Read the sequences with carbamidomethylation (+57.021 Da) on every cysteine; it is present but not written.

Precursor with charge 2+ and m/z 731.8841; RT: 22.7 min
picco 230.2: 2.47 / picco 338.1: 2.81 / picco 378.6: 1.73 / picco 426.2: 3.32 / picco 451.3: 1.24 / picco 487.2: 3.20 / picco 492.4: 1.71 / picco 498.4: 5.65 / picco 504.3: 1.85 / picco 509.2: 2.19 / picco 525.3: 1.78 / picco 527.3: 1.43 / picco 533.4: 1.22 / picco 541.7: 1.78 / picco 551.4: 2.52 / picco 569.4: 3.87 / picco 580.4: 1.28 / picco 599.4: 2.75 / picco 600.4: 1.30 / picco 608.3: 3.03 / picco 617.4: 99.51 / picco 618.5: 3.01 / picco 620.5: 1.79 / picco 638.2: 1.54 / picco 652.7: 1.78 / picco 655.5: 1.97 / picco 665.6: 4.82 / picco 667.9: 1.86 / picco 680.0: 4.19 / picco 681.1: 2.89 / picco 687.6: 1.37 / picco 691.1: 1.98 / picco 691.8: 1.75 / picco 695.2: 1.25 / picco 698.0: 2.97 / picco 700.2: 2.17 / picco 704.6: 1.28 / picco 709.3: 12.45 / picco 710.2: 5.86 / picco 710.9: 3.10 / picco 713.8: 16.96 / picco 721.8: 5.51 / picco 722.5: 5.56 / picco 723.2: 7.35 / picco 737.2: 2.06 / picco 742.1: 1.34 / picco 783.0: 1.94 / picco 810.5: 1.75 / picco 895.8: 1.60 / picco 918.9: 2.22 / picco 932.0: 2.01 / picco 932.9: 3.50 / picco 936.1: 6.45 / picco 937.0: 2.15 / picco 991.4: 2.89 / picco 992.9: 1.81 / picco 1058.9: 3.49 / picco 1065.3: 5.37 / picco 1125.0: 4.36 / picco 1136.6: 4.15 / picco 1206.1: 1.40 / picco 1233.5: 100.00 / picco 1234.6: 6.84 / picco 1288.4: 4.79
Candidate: TKPAEQVEELYR
Confidence in the match: 0.99
Error: +5.0 ppm | Cleavages seen: 6 of 11 | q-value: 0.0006 | Source protein: Pyridoxal phosphate homeostasis protein (C8U37_101122, A0A2T5IR39) | Observed mass: 1461.754 Da
Peak labels: 1233.5 is y10; 617.4 is y10++; 709.3 is y5; 1234.6 is y10 isotope; 710.2 is y5 isotope; 1065.3 is y8; 1288.4 is b11; 1136.6 is y9; 338.1 is y2; 230.2 is b2; 509.2 is b5-H2O; 737.2 is b7-NH3

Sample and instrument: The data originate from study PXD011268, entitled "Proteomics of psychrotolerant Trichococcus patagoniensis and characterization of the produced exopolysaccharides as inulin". organism=Trichococcus patagoniensis. Conditions of this sample: strain: DSM 18806T; material: cells; treatment: growth at 30 °C; extract: French press lysate, in-gel tryptic digest; fraction: gel slice c. The proteins were cleaved with trypsin. How were the spectra acquired? On LTQ Orbitrap, using CID. Expect fragment mass errors of up to 0.5 m/z.